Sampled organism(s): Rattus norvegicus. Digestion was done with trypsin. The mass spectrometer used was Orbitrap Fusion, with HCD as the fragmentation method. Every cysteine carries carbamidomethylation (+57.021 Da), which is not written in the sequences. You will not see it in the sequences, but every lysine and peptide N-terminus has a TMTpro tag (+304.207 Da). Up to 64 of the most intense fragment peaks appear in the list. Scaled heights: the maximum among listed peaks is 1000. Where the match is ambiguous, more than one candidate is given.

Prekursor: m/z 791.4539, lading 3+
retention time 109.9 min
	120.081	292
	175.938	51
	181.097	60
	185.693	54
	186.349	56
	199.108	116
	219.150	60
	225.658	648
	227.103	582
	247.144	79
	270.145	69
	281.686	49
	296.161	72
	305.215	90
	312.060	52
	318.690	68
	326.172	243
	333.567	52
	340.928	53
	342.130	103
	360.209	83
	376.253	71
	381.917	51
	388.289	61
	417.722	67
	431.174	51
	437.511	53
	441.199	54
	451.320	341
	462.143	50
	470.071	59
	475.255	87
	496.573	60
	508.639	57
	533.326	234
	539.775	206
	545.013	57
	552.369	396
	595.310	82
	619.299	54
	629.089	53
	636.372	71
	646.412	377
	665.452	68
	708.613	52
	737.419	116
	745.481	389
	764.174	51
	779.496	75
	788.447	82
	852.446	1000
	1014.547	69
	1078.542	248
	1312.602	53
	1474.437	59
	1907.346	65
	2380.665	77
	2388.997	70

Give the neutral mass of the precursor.
(m/z − 1.00728) × 3 = 2371.340 Da.

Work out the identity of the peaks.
{"y1 +K": 451.32, "y2 +T": 552.37, "y3 +L": 665.45, "y4 +N": 779.50, "b1 +A": 376.25, "b3 +M(ox)I": 636.37, "b4 +T": 737.42, "b5 +D": 852.45, "b7 +PE": 1078.54, "b5-CH4SO": 788.45, "b7-CH4SO": 1014.55, "internal-PEV": 326.17, "internal-DPE": 342.13, "internal-DPEV": 441.20, "internal-EVVF": 475.26, "imm(F)": 120.08, "whole tag": 305.22}

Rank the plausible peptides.
AM(ox)ITDPEVVFVANLTK
ID confidence: 99%

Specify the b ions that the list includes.
b1, b3, b4, b5 and b7.

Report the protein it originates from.
Vacuolar protein sorting 13 homolog C (Vps13c, A0A8I5ZMR7), residues 2079 to 2094.

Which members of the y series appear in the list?
y1, y2, y3 and y4.

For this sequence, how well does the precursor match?
Calculated m/z: 791.4512; error: +3.4 ppm.